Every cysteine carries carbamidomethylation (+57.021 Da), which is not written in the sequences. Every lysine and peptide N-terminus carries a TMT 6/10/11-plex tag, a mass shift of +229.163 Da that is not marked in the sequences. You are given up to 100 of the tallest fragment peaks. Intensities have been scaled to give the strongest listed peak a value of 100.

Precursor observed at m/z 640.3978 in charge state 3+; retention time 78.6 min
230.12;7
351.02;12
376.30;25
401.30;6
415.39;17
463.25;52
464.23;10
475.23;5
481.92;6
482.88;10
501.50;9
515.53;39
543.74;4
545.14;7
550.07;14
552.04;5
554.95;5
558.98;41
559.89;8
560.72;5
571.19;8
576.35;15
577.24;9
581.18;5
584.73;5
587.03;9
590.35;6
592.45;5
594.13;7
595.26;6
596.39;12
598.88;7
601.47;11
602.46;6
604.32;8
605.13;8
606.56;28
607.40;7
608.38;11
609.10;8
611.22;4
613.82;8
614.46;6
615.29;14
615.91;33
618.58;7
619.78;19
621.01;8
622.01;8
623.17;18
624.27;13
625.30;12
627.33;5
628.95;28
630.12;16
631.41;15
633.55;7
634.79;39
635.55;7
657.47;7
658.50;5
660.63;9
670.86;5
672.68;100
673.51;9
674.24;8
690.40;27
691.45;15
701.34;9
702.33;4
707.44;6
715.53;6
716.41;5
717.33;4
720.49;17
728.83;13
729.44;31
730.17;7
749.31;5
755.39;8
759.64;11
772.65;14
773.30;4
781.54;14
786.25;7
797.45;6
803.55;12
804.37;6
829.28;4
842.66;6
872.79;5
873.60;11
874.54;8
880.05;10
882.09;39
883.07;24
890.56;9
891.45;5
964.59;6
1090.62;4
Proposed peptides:
1) KLEAESLNISK [99%]
Modified residues: only the fixed ones
Formula: C77[13C]12H154N17[15N]3O25
Calculated monoisotopic mass: 1918.1708 Da
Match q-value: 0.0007
Organism: Homo sapiens
Neutral mass: 1918.172 Da
Order not shown by the fragments: K1-L2, A4-E5
Peaks accounted for: y1 (376.30); y2 (463.25); y3 (576.35); y4 (690.40); y5 (803.55); y6 (890.56); y8 (1090.62); b2++ (351.02); b3++ (415.39); b5++ (515.53); b6++ (558.98); b7++ (615.29); b9++ (729.44); b10++ (772.65); b7-H2O++ (606.56); b8++ or a2 (672.68); parent-H2O+++ (634.79); y2 M+1 (464.23); y4 M+1 (691.45); y5 M+1 (804.37); y6 M+1 (891.45)

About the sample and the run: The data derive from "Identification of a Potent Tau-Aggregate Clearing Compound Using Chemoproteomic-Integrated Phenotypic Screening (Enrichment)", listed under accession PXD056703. Organism: Homo sapiens. Sample details: strain: SH-SY5Y; material: cell lysate; extract: streptavidin enrichment of probe-labelled proteins. The digest was prepared with trypsin. The instrument in this experiment was Orbitrap Fusion Lumos; ions were fragmented by CID. Fragment masses are of low resolution, good to about 0.5 m/z.